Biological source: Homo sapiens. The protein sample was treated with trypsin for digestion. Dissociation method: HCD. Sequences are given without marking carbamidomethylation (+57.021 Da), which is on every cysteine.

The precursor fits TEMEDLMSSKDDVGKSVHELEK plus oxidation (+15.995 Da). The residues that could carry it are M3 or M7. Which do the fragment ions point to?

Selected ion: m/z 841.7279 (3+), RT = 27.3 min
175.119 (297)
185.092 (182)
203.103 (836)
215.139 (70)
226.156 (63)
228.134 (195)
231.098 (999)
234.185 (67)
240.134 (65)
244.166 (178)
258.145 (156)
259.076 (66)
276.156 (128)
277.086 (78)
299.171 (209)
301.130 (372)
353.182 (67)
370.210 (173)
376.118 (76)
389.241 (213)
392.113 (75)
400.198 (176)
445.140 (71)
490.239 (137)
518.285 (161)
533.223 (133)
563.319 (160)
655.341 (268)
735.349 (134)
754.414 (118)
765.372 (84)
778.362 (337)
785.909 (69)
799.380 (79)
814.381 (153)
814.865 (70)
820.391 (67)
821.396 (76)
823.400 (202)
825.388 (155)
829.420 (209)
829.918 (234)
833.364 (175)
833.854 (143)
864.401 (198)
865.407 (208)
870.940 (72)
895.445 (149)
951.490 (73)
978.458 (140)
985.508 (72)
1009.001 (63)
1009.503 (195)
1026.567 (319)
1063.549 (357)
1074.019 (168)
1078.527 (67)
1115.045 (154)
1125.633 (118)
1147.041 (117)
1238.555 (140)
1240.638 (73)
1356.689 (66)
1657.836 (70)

Agreement with y17++ at 951.490 and y18++ at 1009.001 is found for M3 but not for M7. Answer: M3 (TEM[+15.9949]EDLMSSKDDVGKSVHELEK).

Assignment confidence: 98%
Peak labels: 203.103 [a2]; 231.098 [b2]; 258.145 [y2-H2O]; 259.076 [EM[+15.9949]-H2O internal]; 276.156 [y2]; 277.086 [EM[+15.9949] internal]; 389.241 [y3]; 392.113 [M[+15.9949]ED internal]; 518.285 [y4]; 563.319 [y10++]; 655.341 [y5]; 754.414 [y6]; 785.909 [y14++]; 820.391 [precursor-CH4SO+++]; 829.420 [y15++]; 829.918 [y15++ isotope]; 833.364 [b15-NH3++]; 951.490 [y17++]; 1009.001 [y18++]; 1026.567 [y9]; 1115.045 [y20-CH4SO++]; 1125.633 [y10]; 1147.041 [y20++]; 1240.638 [y11]; 1657.836 [y15]